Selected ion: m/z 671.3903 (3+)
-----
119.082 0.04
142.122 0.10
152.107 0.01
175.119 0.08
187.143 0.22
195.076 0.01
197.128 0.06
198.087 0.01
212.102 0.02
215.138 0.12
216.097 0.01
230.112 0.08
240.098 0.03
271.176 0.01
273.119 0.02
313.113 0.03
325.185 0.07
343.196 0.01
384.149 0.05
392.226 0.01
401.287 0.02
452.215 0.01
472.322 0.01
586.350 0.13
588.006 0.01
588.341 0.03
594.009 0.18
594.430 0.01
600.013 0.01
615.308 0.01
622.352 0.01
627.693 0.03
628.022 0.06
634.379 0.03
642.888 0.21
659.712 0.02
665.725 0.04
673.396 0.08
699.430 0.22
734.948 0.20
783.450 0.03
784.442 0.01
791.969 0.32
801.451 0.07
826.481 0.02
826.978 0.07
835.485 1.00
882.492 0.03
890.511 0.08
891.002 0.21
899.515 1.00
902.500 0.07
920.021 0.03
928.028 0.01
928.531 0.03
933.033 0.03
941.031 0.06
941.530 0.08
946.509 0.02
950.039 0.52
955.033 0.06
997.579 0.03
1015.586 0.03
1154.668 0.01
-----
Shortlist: {"ITQSNAILRYIARKHN[+0.9840]L": "90%"}
Mods: deamidation on N16
Molecular formula: C89H150N28O25
Theoretical neutral mass: 2011.1327 Da
Precursor mass error: +8.1 ppm
Bonds covered: 10 of 16
Order not shown by the fragments: Y10-N16
Fragment annotation:
-----
119.082 0.04 <unknown>
142.122 0.10 <unknown>
152.107 0.01 <unknown>
175.119 0.08 <unknown>
187.143 0.22 <a2>
195.076 0.01 <unknown>
197.128 0.06 <b2-H2O>
198.087 0.01 <unknown>
212.102 0.02 <unknown>
215.138 0.12 <b2>
216.097 0.01 <unknown>
230.112 0.08 <unknown>
240.098 0.03 <unknown>
271.176 0.01 <unknown>
273.119 0.02 <int. SNA>
313.113 0.03 <unknown>
325.185 0.07 <b3-H2O>
343.196 0.01 <b3>
384.149 0.05 <unknown>
392.226 0.01 <unknown>
401.287 0.02 <unknown>
452.215 0.01 <unknown>
472.322 0.01 <unknown>
586.350 0.13 <y9++>
588.006 0.01 <unknown>
588.341 0.03 <unknown>
594.009 0.18 <unknown>
594.430 0.01 <unknown>
600.013 0.01 <y15+++>
615.308 0.01 <b6>
622.352 0.01 <unknown>
627.693 0.03 <unknown>
628.022 0.06 <unknown>
634.379 0.03 <y10-NH3++>
642.888 0.21 <y10++>
659.712 0.02 <unknown>
665.725 0.04 <precursor-NH3+++>
673.396 0.08 <unknown>
699.430 0.22 <y11++>
734.948 0.20 <y12++>
783.450 0.03 <y13-NH3++>
784.442 0.01 <unknown>
791.969 0.32 <y13++>
801.451 0.07 <unknown>
826.481 0.02 <y14-H2O++>
826.978 0.07 <y14-NH3++>
835.485 1.00 <y14++>
882.492 0.03 <unknown>
890.511 0.08 <y15-H2O++>
891.002 0.21 <y15-NH3++>
899.515 1.00 <y15++>
902.500 0.07 <unknown>
920.021 0.03 <unknown>
928.028 0.01 <unknown>
928.531 0.03 <unknown>
933.033 0.03 <unknown>
941.031 0.06 <b16++>
941.530 0.08 <y16-NH3++>
946.509 0.02 <unknown>
950.039 0.52 <y16++>
955.033 0.06 <unknown>
997.579 0.03 <b9>
1015.586 0.03 <y8>
1154.668 0.01 <y9-NH3>
-----

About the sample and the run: The sample material stems from Homo sapiens. For these spectra the fragmentation method was HCD.